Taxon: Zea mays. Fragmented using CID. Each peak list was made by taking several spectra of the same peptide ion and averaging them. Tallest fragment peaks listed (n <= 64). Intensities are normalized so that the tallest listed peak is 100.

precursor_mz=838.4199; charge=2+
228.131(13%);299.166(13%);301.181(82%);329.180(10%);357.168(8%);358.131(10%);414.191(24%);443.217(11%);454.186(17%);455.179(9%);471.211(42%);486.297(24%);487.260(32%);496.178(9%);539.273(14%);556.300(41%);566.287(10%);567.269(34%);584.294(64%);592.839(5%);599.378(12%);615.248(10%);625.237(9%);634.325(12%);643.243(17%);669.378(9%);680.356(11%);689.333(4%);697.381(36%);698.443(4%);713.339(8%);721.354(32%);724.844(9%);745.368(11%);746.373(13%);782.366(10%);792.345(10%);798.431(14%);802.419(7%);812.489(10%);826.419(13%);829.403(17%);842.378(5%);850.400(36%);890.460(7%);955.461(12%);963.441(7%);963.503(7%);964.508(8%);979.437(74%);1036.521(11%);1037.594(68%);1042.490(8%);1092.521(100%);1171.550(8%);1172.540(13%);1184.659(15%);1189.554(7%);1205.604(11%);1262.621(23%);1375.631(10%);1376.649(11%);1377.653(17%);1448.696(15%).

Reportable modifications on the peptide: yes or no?
The answer is no.

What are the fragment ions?
1092.521 y9, 301.181 y3, 979.437 y8, 584.294 b6, 471.211 b5, 556.300 a6, 697.381 b7, 850.400 y7, 567.269 b6-17, 721.354 y6, 487.260 y4, 414.191 b4, 1262.621 y11, 1377.653 y12, 829.403 p-18^2, 454.186 b5-17, 1448.696 y13, 798.431 a8, 299.166 b3, 826.419 b8, 228.131 b2, 1172.540 b11-17, 955.461 b9, 634.325 y5, 443.217 a5, 680.356 b7-17, 1205.604 y10, 1376.649 b12 13C, 1375.631 b12, 358.131 int. NADG, 566.287 b6-18, 669.378 a7, 724.844 y13^2, 1171.550 b11-18, 357.168 int. ADGI, 1042.490 b10, 1189.554 b11, 689.333 y12^2

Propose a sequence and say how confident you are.
INADGIIEESFWPGK
Assignment confidence: 99%

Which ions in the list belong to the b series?
b2, b3, b4, b5, b6, b7, b8, b9, b10, b11 and b12.